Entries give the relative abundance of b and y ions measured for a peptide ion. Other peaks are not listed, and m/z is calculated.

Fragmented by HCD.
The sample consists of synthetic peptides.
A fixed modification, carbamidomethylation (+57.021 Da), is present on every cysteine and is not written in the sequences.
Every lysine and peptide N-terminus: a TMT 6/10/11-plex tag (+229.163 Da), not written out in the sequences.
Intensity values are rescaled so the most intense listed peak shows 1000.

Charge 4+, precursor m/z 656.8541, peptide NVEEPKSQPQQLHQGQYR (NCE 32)
685.888 (1000) <b8(2+)>, 651.321 (430) <y5>, 788.380 (390) <y6>, 701.367 (320) <b4>, 394.694 (300) <y6(2+)>,
523.262 (300) <y4>, 642.017 (220) <y14(3+)>, 578.342 (210) <b6(2+)>, 627.821 (200) <y10(2+)>, 862.473 (190) <b11(2+)>,
621.858 (160) <b7(2+)>, 798.443 (150) <b10(2+)>, 919.015 (150) <b12(2+)>, 572.324 (130) <b3>, 658.698 (130) <b13(3+)>,
901.464 (110) <y7>, 175.119 (80) <y1>, 443.282 (80) <b2>, 451.236 (60) <y7(2+)>, 1029.522 (60) <y8>,
817.432 (50) <b17(3+)>, 344.213 (40) <b1>, 338.182 (30) <y2>, 763.078 (30) <b16(3+)>, 1254.634 (30) <y10>,
466.241 (20) <y3>, 515.265 (20) <y8(2+)>, 685.031 (20) <y15(3+)>, 720.392 (20) <b15(3+)>, 735.366 (10) <y12(2+)>,
761.068 (10) <y17(3+)>, 962.521 (10) <y14(2+)>, 1157.581 (10) <y9>

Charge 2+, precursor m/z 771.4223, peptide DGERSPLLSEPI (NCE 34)
229.155 (1000) <y2>, 657.349 (530) <b10(2+)>, 592.827 (160) <b9(2+)>, 345.197 (130) <b1>, 549.311 (130) <b8(2+)>,
705.875 (110) <b11(2+)>, 1313.690 (100) <b10>, 492.769 (90) <b7(2+)>, 132.102 (50) <y1>, 531.261 (40) <b3>,
1197.647 (40) <y11>, 687.362 (30) <b4>, 1097.615 (30) <b8>, 774.394 (20) <b5>, 984.531 (20) <b7>,
1184.647 (20) <b9>, 402.219 (10) <b2>, 436.227 (10) <b6(2+)>, 1011.583 (10) <y9>

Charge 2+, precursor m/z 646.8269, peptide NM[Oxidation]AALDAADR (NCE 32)
432.220 (1000) <y4>, 175.119 (670) <y1>, 861.434 (410) <b6>, 1118.535 (220) <b9>, 344.213 (130) <b1>,
802.405 (120) <y8>, 633.323 (110) <b4>, 731.368 (70) <y7>, 932.471 (70) <b7>, 746.407 (60) <b5>,
491.249 (40) <b2>, 562.286 (40) <b3>, 1003.508 (40) <b8>, 290.146 (30) <y2>, 547.247 (30) <y5>,
361.183 (20) <y3>, 660.331 (20) <y6>, 949.441 (20) <y9>

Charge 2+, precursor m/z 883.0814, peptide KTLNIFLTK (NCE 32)
376.276 (1000) <y1>, 477.323 (740) <y2>, 587.428 (580) <b1>, 737.476 (450) <y4>, 590.407 (420) <y3>,
915.603 (420) <b4>, 1028.687 (390) <b5>, 1178.735 (380) <y8>, 1175.755 (340) <b6>, 1288.839 (330) <b7>,
964.603 (280) <y6>, 588.381 (260) <b6(2+)>, 644.923 (220) <b7(2+)>, 850.560 (200) <y5>, 688.476 (190) <b2>,
1389.887 (180) <b8>, 801.560 (170) <b3>, 514.847 (160) <b5(2+)>, 1077.687 (130) <y7>, 695.447 (110) <b8(2+)>